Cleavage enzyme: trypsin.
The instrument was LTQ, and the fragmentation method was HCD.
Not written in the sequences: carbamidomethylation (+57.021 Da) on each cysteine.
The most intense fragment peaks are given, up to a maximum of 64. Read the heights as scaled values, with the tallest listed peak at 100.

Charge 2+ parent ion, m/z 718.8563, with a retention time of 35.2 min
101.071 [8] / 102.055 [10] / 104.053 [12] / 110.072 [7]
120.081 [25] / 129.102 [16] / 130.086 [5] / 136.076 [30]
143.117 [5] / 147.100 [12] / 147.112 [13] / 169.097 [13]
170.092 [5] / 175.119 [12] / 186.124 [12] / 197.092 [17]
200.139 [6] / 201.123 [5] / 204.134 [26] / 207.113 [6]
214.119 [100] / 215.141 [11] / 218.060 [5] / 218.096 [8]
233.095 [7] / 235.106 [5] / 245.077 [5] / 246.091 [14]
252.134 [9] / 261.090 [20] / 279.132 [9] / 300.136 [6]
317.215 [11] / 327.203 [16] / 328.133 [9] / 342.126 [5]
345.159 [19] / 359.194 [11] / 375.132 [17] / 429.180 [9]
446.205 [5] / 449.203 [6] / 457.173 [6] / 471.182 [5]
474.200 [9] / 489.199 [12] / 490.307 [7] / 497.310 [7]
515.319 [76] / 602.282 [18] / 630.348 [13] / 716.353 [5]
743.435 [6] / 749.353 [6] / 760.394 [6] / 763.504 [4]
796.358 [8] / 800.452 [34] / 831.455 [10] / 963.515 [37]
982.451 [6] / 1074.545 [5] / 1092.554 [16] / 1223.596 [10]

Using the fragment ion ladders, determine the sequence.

At charge 2+, a precursor m/z of 718.8563 gives a neutral mass of 1435.698 Da.

The y ions, taken from the C-terminus, build up from water plus a proton (19.018):
y1 147.112: +128.094 = K
y2 204.134: +57.022 = G
y3 317.215: +113.081 = L/I
y5 515.319: +198.104 = possibly P + T
y6 630.348: +115.029 = D
y7 743.435: +113.087 = L/I
y8 800.452: +57.017 = G
y9 963.515: +163.063 = Y
y10 1092.554: +129.039 = E
y11 1223.596: +131.042 = M
Intact peptide (MH+) less the final y ion: 213.11 = possibly G + R, or N + V

The b series is read from the N-terminus and starts from a proton (1.007):
b2 214.119: +213.112 = possibly G + R, or N + V
b3 345.159: +131.040 = M
b4 474.200: +129.041 = E

That gives {213.112}MEYGLD{198.104}LGK; these steps do not settle the rest. L is written for L/I.

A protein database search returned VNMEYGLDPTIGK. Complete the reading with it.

213.112 Da is VN, whose residues add up to 213.111.
198.104 Da is PT, whose residues add up to 198.100.
The whole peptide comes to 1435.702 Da, against 1435.698 measured.

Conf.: very strong, 99%
Peak assignments:
214.119 → b2
515.319 → y5
963.515 → y9
800.452 → y8
136.076 → Y immonium
204.134 → y2
261.090 → int(ME)
345.159 → b3
197.092 → b2-NH3
375.132 → int(NME)
129.102 → y1-H2O
1092.554 → y10
246.091 → int(NM)
630.348 → y6
147.112 → y1
104.053 → M immonium
186.124 → a2
317.215 → y3
215.141 → int(TI)
1223.596 → y11
102.055 → E immonium
328.133 → b3-NH3
474.200 → b4
218.096 → int(NM-CO)
233.095 → int(ME-CO)
497.310 → y5-H2O
457.173 → b4-NH3
449.203 → int(YGLD)
743.435 → y7
130.086 → y1-NH3
446.205 → a4
1074.545 → y10-H2O